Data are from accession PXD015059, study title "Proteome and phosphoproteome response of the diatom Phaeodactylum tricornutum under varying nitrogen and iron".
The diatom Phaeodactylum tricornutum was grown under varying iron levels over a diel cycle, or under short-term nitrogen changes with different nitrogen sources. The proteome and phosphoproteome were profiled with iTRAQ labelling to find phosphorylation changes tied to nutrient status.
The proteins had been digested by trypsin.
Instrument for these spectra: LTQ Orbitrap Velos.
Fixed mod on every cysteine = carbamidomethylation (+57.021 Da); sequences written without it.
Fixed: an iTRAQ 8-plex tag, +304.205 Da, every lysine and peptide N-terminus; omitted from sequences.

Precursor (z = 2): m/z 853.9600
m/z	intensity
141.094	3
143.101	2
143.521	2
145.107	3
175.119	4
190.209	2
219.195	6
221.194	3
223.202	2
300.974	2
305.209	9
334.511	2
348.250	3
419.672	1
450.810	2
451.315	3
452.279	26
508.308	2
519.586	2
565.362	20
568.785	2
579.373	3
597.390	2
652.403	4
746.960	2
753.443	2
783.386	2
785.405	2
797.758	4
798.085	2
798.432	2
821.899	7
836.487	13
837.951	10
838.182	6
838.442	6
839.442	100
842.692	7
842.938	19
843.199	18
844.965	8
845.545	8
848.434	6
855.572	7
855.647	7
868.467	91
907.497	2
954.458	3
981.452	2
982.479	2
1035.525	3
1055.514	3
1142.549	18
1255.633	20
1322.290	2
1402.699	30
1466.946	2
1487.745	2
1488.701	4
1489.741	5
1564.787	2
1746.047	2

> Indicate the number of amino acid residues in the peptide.
Peptide length = 12 residues.

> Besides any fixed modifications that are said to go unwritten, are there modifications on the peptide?
Negative.

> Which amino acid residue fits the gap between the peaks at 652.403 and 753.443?
The spacing comes out at 101.040. That corresponds to threonine (T), residue mass 101.048.

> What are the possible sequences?
FISTDPSFGLYR (98%)

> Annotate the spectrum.
y7 = 839.44, b5 = 868.47, b1 = 452.28, b2 = 565.36, y11 = 1255.63, y10 = 1142.55, p-H2O 2+ = 844.97, y1 = 175.12, b3 = 652.40, y9 = 1055.51, y8 = 954.46, b4 = 753.44

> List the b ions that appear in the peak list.
b1, b2, b3, b4 and b5.

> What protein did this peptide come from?
Eukaryotic translation initiation factor 3 subunit L (PHATRDRAFT_1874, B7FV13), residues 372 to 383.

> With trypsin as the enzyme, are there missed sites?
None.